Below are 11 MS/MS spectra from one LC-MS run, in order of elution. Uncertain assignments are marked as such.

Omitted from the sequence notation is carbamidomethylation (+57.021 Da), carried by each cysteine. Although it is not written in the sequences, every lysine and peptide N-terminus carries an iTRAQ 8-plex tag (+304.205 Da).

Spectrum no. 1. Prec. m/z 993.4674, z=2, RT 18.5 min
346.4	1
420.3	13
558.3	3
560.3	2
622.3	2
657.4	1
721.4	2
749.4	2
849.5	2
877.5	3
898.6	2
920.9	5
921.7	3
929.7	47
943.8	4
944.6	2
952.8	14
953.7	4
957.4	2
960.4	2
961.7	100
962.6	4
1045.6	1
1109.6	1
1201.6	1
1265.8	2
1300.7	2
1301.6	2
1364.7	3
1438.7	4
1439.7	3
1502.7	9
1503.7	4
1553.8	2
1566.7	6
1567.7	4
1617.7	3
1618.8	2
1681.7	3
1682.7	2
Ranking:
1. DGTGNQM[Oxidation]LQVM[Oxidation]ENGR | strong, 90%
Peak assignments:
346.4	1	n/a
420.3	13	b1
558.3	3	n/a
560.3	2	b3-H2O
622.3	2	y5
657.4	1	n/a
721.4	2	n/a
749.4	2	b5
849.5	2	n/a
877.5	3	b6
898.6	2	n/a
920.9	5	n/a
921.7	3	n/a
929.7	47	n/a
943.8	4	n/a
944.6	2	n/a
952.8	14	n/a
953.7	4	n/a
957.4	2	n/a
960.4	2	n/a
961.7	100	n/a
962.6	4	n/a
1045.6	1	n/a
1109.6	1	n/a
1201.6	1	n/a
1265.8	2	n/a
1300.7	2	n/a
1301.6	2	n/a
1364.7	3	b10
1438.7	4	n/a
1439.7	3	n/a
1502.7	9	n/a
1503.7	4	n/a
1553.8	2	n/a
1566.7	6	y14
1567.7	4	y14 iso1
1617.7	3	n/a
1618.8	2	n/a
1681.7	3	n/a
1682.7	2	n/a

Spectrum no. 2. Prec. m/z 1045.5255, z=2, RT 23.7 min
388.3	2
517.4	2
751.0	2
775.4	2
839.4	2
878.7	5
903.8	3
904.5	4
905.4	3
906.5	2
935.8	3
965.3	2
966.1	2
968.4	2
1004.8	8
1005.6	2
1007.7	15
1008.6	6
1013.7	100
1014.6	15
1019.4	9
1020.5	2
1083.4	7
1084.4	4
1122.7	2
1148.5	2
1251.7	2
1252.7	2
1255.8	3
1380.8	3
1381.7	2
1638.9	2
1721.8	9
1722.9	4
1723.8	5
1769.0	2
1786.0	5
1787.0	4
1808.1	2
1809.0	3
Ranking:
1. M[Oxidation]EEEEDESALKR | strong, 90%
Peak assignments:
388.3	2	n/a
517.4	2	n/a
751.0	2	n/a
775.4	2	n/a
839.4	2	b4
878.7	5	y5
903.8	3	n/a
904.5	4	n/a
905.4	3	n/a
906.5	2	n/a
935.8	3	n/a
965.3	2	n/a
966.1	2	n/a
968.4	2	b5
1004.8	8	n/a
1005.6	2	n/a
1007.7	15	y6
1008.6	6	y6 iso1
1013.7	100	n/a
1014.6	15	n/a
1019.4	9	n/a
1020.5	2	n/a
1083.4	7	b6
1084.4	4	b6 iso1
1122.7	2	y7
1148.5	2	n/a
1251.7	2	y8
1252.7	2	y8 iso1
1255.8	3	n/a
1380.8	3	y9
1381.7	2	y9 iso1
1638.9	2	y11
1721.8	9	n/a
1722.9	4	n/a
1723.8	5	n/a
1769.0	2	n/a
1786.0	5	n/a
1787.0	4	n/a
1808.1	2	n/a
1809.0	3	n/a

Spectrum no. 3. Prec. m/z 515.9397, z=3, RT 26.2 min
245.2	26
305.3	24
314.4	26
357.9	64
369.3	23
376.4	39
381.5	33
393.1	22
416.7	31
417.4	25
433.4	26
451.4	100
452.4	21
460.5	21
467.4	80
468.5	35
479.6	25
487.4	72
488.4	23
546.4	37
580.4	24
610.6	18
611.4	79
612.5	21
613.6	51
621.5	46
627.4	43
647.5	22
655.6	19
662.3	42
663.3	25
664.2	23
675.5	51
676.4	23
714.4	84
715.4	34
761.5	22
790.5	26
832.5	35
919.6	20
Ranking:
1. EEVVAPGGAGAER | strong, 85%
Peak assignments:
245.2	26	n/a
305.3	24	n/a
314.4	26	n/a
357.9	64	y8^2
369.3	23	n/a
376.4	39	n/a
381.5	33	n/a
393.1	22	y9^2
416.7	31	n/a
417.4	25	n/a
433.4	26	n/a
451.4	100	n/a
452.4	21	n/a
460.5	21	n/a
467.4	80	n/a
468.5	35	n/a
479.6	25	n/a
487.4	72	n/a
488.4	23	n/a
546.4	37	n/a
580.4	24	n/a
610.6	18	n/a
611.4	79	n/a
612.5	21	n/a
613.6	51	n/a
621.5	46	n/a
627.4	43	n/a
647.5	22	n/a
655.6	19	n/a
662.3	42	b3
663.3	25	n/a
664.2	23	n/a
675.5	51	n/a
676.4	23	n/a
714.4	84	y8
715.4	34	y8 iso1
761.5	22	b4
790.5	26	n/a
832.5	35	b5
919.6	20	n/a

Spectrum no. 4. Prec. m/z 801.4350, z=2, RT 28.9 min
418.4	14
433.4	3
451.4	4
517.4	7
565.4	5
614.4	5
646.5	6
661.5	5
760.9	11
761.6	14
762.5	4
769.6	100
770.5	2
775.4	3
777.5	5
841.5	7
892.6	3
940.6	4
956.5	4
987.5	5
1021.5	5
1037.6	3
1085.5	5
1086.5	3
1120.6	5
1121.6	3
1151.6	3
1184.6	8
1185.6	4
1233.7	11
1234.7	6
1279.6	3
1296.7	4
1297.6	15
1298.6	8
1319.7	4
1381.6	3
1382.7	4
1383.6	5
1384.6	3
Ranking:
1. LVEDM[Oxidation]ENK | very strong, 99%
Peak assignments:
418.4	14	b1
433.4	3	y1-H2O
451.4	4	y1
517.4	7	b2
565.4	5	y2
614.4	5	n/a
646.5	6	b3
661.5	5	n/a
760.9	11	n/a
761.6	14	b4
762.5	4	b4 iso1
769.6	100	n/a
770.5	2	n/a
775.4	3	n/a
777.5	5	n/a
841.5	7	y4
892.6	3	n/a
940.6	4	n/a
956.5	4	y5
987.5	5	n/a
1021.5	5	n/a
1037.6	3	b6
1085.5	5	y6
1086.5	3	y6 iso1
1120.6	5	n/a
1121.6	3	n/a
1151.6	3	b7
1184.6	8	y7
1185.6	4	y7 iso1
1233.7	11	n/a
1234.7	6	n/a
1279.6	3	n/a
1296.7	4	n/a
1297.6	15	n/a
1298.6	8	n/a
1319.7	4	n/a
1381.6	3	n/a
1382.7	4	n/a
1383.6	5	n/a
1384.6	3	n/a

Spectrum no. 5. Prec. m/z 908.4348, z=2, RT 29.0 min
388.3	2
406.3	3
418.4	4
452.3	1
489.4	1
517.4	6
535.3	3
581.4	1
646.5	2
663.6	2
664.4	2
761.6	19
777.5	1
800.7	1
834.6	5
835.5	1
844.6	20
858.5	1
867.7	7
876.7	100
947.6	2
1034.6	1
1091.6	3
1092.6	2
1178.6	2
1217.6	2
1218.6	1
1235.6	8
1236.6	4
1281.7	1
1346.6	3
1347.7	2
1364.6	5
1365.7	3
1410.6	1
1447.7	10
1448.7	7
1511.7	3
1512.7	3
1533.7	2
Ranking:
1. M[Oxidation]EGSGSLGLEESGSR | very strong, 99%
Peak assignments:
388.3	2	y4-H2O
406.3	3	y4
418.4	4	n/a
452.3	1	b1
489.4	1	n/a
517.4	6	y5-H2O
535.3	3	y5
581.4	1	b2
646.5	2	y6-H2O
663.6	2	n/a
664.4	2	y6
761.6	19	n/a
777.5	1	n/a
800.7	1	n/a
834.6	5	y8
835.5	1	y8 iso1
844.6	20	n/a
858.5	1	n/a
867.7	7	n/a
876.7	100	n/a
947.6	2	n/a
1034.6	1	n/a
1091.6	3	y11
1092.6	2	y11 iso1
1178.6	2	n/a
1217.6	2	n/a
1218.6	1	n/a
1235.6	8	y13
1236.6	4	y13 iso1
1281.7	1	b10
1346.6	3	y14-H2O
1347.7	2	n/a
1364.6	5	y14
1365.7	3	y14 iso1
1410.6	1	n/a
1447.7	10	n/a
1448.7	7	n/a
1511.7	3	n/a
1512.7	3	n/a
1533.7	2	n/a

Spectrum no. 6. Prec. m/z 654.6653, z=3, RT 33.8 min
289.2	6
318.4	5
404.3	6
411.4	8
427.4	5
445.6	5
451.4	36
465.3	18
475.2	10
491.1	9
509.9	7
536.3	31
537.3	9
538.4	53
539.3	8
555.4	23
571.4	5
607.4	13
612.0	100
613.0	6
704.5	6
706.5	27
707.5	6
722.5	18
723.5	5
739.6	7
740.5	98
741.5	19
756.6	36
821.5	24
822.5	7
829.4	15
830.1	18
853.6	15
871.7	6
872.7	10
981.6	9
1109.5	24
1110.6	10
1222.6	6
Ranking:
1. CAVADCQLSDSK | very strong, 99%
Peak assignments:
289.2	6	n/a
318.4	5	n/a
404.3	6	n/a
411.4	8	n/a
427.4	5	y5^2
445.6	5	n/a
451.4	36	y1
465.3	18	b1
475.2	10	n/a
491.1	9	b6^2 or y6^2
509.9	7	n/a
536.3	31	b2
537.3	9	b2 iso1
538.4	53	y2
539.3	8	y2 iso1
555.4	23	b7^2
571.4	5	y7^2
607.4	13	a3
612.0	100	b8^2
613.0	6	n/a
704.5	6	n/a
706.5	27	b4
707.5	6	b4 iso1
722.5	18	y4-H2O
723.5	5	n/a
739.6	7	n/a
740.5	98	y4
741.5	19	y4 iso1
756.6	36	b11^2
821.5	24	b5
822.5	7	b5 iso1
829.4	15	n/a
830.1	18	n/a
853.6	15	y5
871.7	6	n/a
872.7	10	n/a
981.6	9	y6 or b6
1109.5	24	b7
1110.6	10	b7 iso1
1222.6	6	b8

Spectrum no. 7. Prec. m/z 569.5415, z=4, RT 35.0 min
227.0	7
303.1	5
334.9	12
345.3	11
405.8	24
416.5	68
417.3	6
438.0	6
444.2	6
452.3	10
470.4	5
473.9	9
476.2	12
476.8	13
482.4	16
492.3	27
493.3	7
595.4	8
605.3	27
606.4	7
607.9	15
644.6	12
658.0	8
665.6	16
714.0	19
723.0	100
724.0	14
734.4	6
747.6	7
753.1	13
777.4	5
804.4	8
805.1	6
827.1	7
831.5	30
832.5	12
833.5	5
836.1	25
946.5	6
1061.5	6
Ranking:
1. M[Oxidation]DTNKDDPELM[Oxidation]LGR | very strong, 99%
Peak assignments:
227.0	7	n/a
303.1	5	n/a
334.9	12	b3^2
345.3	11	y3
405.8	24	n/a
416.5	68	y7^2
417.3	6	n/a
438.0	6	n/a
444.2	6	n/a
452.3	10	b1
470.4	5	n/a
473.9	9	y8^2
476.2	12	n/a
476.8	13	n/a
482.4	16	n/a
492.3	27	y4
493.3	7	y4 iso1
595.4	8	n/a
605.3	27	y5
606.4	7	y5 iso1
607.9	15	b5^2
644.6	12	n/a
658.0	8	n/a
665.6	16	b6^2
714.0	19	b7-H2O^2
723.0	100	b7^2
724.0	14	n/a
734.4	6	y6
747.6	7	y10^2
753.1	13	n/a
777.4	5	n/a
804.4	8	y11^2
805.1	6	n/a
827.1	7	b9-H2O^2
831.5	30	y7
832.5	12	y7 iso1
833.5	5	n/a
836.1	25	b9^2
946.5	6	y8
1061.5	6	y9

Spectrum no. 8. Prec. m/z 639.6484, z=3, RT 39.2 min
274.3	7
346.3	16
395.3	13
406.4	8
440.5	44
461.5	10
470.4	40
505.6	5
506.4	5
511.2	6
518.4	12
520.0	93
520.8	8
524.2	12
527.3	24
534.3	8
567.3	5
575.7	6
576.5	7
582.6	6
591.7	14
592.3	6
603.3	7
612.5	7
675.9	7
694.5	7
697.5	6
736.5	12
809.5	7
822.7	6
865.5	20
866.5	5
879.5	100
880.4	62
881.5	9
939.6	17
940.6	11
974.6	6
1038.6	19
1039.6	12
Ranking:
1. TQYNQVPSEDFER | strong, 90%
Peak assignments:
274.3	7	n/a
346.3	16	n/a
395.3	13	n/a
406.4	8	b1
440.5	44	y7^2
461.5	10	n/a
470.4	40	b5^2
505.6	5	n/a
506.4	5	a2
511.2	6	n/a
518.4	12	n/a
520.0	93	b6^2
520.8	8	n/a
524.2	12	n/a
527.3	24	n/a
534.3	8	b2
567.3	5	n/a
575.7	6	n/a
576.5	7	n/a
582.6	6	n/a
591.7	14	n/a
592.3	6	n/a
603.3	7	n/a
612.5	7	n/a
675.9	7	n/a
694.5	7	n/a
697.5	6	b3
736.5	12	n/a
809.5	7	n/a
822.7	6	n/a
865.5	20	n/a
866.5	5	n/a
879.5	100	y7
880.4	62	y7 iso1
881.5	9	n/a
939.6	17	b5
940.6	11	b5 iso1
974.6	6	n/a
1038.6	19	b6
1039.6	12	b6 iso1

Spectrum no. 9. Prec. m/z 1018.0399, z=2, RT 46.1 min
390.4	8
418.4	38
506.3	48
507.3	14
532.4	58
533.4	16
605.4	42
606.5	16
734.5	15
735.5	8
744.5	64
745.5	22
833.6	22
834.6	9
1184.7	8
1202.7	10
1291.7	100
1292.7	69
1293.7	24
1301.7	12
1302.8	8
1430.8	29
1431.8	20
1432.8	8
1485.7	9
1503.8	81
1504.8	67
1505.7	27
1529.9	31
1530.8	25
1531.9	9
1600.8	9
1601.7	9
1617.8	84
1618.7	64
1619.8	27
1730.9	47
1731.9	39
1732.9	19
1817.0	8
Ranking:
1. INPDGSQSVVEVPYAR | strong, 90%
Peak assignments:
390.4	8	a1
418.4	38	b1
506.3	48	y4
507.3	14	y4 iso1
532.4	58	b2
533.4	16	b2 iso1
605.4	42	y5
606.5	16	y5 iso1
734.5	15	y6
735.5	8	y6 iso1
744.5	64	b4
745.5	22	b4 iso1
833.6	22	y7
834.6	9	y7 iso1
1184.7	8	b9-H2O
1202.7	10	b9
1291.7	100	y12
1292.7	69	y12 iso1
1293.7	24	n/a
1301.7	12	b10
1302.8	8	b10 iso1
1430.8	29	b11
1431.8	20	b11 iso1
1432.8	8	n/a
1485.7	9	y14-H2O
1503.8	81	y14
1504.8	67	y14 iso1
1505.7	27	n/a
1529.9	31	b12
1530.8	25	b12 iso1
1531.9	9	n/a
1600.8	9	y15-NH3
1601.7	9	y15-NH3 iso1
1617.8	84	y15
1618.7	64	y15 iso1
1619.8	27	n/a
1730.9	47	n/a
1731.9	39	n/a
1732.9	19	n/a
1817.0	8	n/a

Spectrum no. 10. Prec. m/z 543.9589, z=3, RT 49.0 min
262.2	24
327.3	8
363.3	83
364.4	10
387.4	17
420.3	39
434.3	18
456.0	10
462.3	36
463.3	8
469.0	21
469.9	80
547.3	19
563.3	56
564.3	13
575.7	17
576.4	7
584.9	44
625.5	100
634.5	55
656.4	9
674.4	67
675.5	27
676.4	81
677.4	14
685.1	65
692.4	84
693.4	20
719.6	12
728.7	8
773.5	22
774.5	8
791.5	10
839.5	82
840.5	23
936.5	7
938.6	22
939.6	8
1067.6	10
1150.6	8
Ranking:
1. EIEYVETVTSR | very strong, 99%
Peak assignments:
262.2	24	y2
327.3	8	n/a
363.3	83	y3
364.4	10	y3 iso1
387.4	17	y7-H2O^2
420.3	39	b4^2
434.3	18	b1
456.0	10	n/a
462.3	36	y4
463.3	8	y4 iso1
469.0	21	y8-H2O^2
469.9	80	b5^2
547.3	19	b2
563.3	56	y5
564.3	13	y5 iso1
575.7	17	n/a
576.4	7	n/a
584.9	44	b7^2
625.5	100	b8-H2O^2
634.5	55	b8^2
656.4	9	n/a
674.4	67	n/a
675.5	27	n/a
676.4	81	b3
677.4	14	b3 iso1
685.1	65	b9^2
692.4	84	y6
693.4	20	y6 iso1
719.6	12	b10-H2O^2
728.7	8	b10^2
773.5	22	n/a
774.5	8	n/a
791.5	10	y7
839.5	82	b4
840.5	23	b4 iso1
936.5	7	y8-H2O
938.6	22	b5
939.6	8	b5 iso1
1067.6	10	b6
1150.6	8	b7-H2O

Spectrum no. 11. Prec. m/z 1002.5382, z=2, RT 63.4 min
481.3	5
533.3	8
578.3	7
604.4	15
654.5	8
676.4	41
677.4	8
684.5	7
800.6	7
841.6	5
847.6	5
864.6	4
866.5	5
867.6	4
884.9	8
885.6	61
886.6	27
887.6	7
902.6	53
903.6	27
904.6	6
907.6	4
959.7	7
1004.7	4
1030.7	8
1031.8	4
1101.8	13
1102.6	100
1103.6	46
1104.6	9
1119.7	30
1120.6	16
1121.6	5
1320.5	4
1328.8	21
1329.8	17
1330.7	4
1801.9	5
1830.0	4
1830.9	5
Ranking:
1. HPHVQGRVQEELDR | weak, 60%
Peak assignments:
481.3	5	n/a
533.3	8	n/a
578.3	7	n/a
604.4	15	n/a
654.5	8	n/a
676.4	41	b3
677.4	8	b3 iso1
684.5	7	n/a
800.6	7	n/a
841.6	5	n/a
847.6	5	n/a
864.6	4	n/a
866.5	5	n/a
867.6	4	n/a
884.9	8	n/a
885.6	61	b5-H2O
886.6	27	n/a
887.6	7	n/a
902.6	53	n/a
903.6	27	n/a
904.6	6	n/a
907.6	4	n/a
959.7	7	n/a
1004.7	4	n/a
1030.7	8	n/a
1031.8	4	n/a
1101.8	13	y9
1102.6	100	n/a
1103.6	46	n/a
1104.6	9	n/a
1119.7	30	n/a
1120.6	16	n/a
1121.6	5	n/a
1320.5	4	n/a
1328.8	21	y11
1329.8	17	y11 iso1
1330.7	4	n/a
1801.9	5	n/a
1830.0	4	b13
1830.9	5	b13 iso1

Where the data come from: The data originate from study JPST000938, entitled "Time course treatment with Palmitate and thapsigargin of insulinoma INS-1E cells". Taxonomy: Rattus rattus. Recorded for this sample: material: INS-1E insulinoma cells; strain: INS-1E. The enzyme used for digestion was trypsin. Mass spectrometer LTQ Orbitrap Velos, fragmentation CID. Fragment tolerance: 0.5 m/z.